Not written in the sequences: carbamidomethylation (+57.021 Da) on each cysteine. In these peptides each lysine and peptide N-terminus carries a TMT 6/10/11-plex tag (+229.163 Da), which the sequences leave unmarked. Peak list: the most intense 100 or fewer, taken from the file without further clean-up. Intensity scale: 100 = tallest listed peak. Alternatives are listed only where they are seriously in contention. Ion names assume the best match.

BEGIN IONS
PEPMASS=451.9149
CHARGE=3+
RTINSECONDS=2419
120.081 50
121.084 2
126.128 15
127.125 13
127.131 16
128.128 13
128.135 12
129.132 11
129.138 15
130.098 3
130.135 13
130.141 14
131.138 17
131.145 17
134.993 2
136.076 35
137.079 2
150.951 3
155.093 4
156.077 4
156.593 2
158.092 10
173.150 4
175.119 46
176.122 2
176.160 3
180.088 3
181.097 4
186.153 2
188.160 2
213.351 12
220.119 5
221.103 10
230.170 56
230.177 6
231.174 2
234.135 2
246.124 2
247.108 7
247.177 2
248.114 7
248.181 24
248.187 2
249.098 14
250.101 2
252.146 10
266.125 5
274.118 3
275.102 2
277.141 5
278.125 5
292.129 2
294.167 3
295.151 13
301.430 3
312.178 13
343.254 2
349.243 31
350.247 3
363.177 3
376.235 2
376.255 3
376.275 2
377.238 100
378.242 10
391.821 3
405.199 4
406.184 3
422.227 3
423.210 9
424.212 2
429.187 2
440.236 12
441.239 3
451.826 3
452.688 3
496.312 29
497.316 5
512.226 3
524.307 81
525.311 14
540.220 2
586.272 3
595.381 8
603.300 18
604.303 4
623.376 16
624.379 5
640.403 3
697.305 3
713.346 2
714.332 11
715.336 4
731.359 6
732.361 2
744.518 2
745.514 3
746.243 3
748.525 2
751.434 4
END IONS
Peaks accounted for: y1 +R 175.119; y2 +H 312.178; y2²⁺ 156.593; y3 +Q 440.236; y4 +Y 603.300; y5 +Q 731.359; b1 +F 377.238; b2 +F 524.307; b3 +V 623.376; b4 +Q 751.434; y1-NH3 158.092; y2-H2O 294.167; y2-NH3 295.151; y3-H2O 422.227; y3-NH3 423.210; y4-NH3 586.272; y5-NH3 714.332; a1 349.243; a2 496.312; a3 595.381; int. QH 266.125; int. QY 292.129; int. YQH 429.187; Imm-F 120.081; Imm-Y 136.076; cleaved tag 230.170; reporter 126.128; reporter 127.125; reporter 127.131; reporter 128.128; reporter 128.135; reporter 129.132; reporter 129.138; reporter 130.135; reporter 130.141; reporter 131.138; reporter 131.145; Imm-F M+1 121.084; Imm-Y M+1 137.079; y1 M+1 176.122; cleaved tag M+1 231.174; a1 M+1 350.247; b1 M+1 378.242; y3-NH3 M+1 424.212; y3 M+1 441.239; a2 M+1 497.316; b2 M+1 525.311; y4 M+1 604.303; b3 M+1 624.379; y5-NH3 M+1 715.336; y5 M+1 732.361
Best match: FFVQYQHR (0.99)
Modifications: only the fixed ones | Theoretical neutral mass: 1352.7192 Da | Intensity explained: 79% | Backbone bonds with an ion: 7 of 7 | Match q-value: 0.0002 | Source protein: Galectin-9 (Lgals9, O08573) | Species: Mus musculus | Residues whose order the peaks leave open: none

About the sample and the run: Species sampled: Mus musculus. Experimental condition: run type: fraction series; material: hippocampus; time: 12 months of age; extract: RIPA-insoluble fraction (8 M urea, 2% SDS); tmt mix: wild type and N40K transgenic; fraction: 36. Peptides were generated by digestion with trypsin. Setup: Q Exactive HF, HCD.